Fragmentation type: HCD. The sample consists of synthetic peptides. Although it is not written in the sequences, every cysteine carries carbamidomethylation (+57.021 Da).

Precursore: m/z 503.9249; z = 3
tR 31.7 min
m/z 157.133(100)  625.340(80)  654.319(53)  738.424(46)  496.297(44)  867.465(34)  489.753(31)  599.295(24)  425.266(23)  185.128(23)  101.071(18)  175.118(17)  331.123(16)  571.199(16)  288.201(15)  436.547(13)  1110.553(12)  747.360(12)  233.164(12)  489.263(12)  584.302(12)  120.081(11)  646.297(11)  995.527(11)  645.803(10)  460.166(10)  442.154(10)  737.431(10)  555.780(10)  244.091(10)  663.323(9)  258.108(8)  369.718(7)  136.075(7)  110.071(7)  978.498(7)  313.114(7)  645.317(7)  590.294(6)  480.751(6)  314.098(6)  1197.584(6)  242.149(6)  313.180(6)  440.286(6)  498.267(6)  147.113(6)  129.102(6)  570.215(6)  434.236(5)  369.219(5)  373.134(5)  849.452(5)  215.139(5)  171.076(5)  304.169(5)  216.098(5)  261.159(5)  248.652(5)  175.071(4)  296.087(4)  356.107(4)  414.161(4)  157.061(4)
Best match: ALQSDQEIEAHLR (near certain)
Chemical formula: C63H104N20O23 | Error: -3.6 ppm | Order taken from the database: A1-L2
Fragment assignments:
y_1 +R	175.118
y_2 +L	288.201
y_3 +H	425.266
y_4 +A	496.297
y_4^2	248.652
y_5 +E	625.340
y_6 +I	738.424
y_6^2	369.718
y_7 +E	867.465
y_7^2	434.236
y_8 +Q	995.527
y_8^2	498.267
y_9 +D	1110.553
y_9^2	555.780
y_10 +S	1197.584
y_10^2	599.295
y_11^2 +Q	663.323
b_2 +AL	185.128
y_5-18^2	304.169
y_7-18	849.452
y_8-17	978.498
y_8-18^2	489.263
y_8-17^2	489.753
y_10-18^2	590.294
y_11-18^2	654.319
a_2	157.133
int(QS)	216.098
int(LQ)	242.149
int(DQ)	244.091
int(QE)	258.108
int(QSD-18)	313.114
int(QSD)	331.123
int(DQE)	373.134
int(SDQE)	460.166
Imm-Q	101.071
Imm-H	110.071